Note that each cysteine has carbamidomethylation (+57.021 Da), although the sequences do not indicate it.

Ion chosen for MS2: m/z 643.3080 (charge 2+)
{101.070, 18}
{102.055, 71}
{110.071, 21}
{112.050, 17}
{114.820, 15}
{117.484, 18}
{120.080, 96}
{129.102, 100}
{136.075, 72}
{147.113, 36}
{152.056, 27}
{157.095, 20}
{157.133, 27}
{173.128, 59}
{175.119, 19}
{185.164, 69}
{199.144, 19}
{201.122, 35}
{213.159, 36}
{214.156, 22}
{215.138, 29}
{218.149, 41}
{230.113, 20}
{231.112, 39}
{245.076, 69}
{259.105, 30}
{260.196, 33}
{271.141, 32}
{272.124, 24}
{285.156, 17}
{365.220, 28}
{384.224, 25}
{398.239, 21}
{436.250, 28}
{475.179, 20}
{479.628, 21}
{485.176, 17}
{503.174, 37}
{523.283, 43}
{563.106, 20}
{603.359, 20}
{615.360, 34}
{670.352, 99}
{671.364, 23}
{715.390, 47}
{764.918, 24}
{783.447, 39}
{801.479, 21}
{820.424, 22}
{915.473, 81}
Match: (pyro)-QFDELFSAFAK
Chance of being right: 99%
PTMs: cyclisation to pyroglutamate on the N-terminus
Molecular formula: C62H84N12O18
Error: -0.9 ppm
Neutral mass: 1284.601 Da
What each peak is:
147.113  y1
218.149  y2
365.220  y3
436.250  y4
523.283  y5
670.352  y6
783.447  y7
259.105  b2
503.174  b4
129.102  y1-H2O
201.122  y2-NH3
485.176  b4-H2O
231.112  a2
475.179  a4
101.070  immonium Q
102.055  immonium E
120.080  immonium F

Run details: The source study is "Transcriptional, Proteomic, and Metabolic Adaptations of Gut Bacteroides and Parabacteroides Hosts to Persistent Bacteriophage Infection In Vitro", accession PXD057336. Enzyme used for proteolysis: trypsin. Note that the data were acquired on Orbitrap Exploris 480 with HCD fragmentation.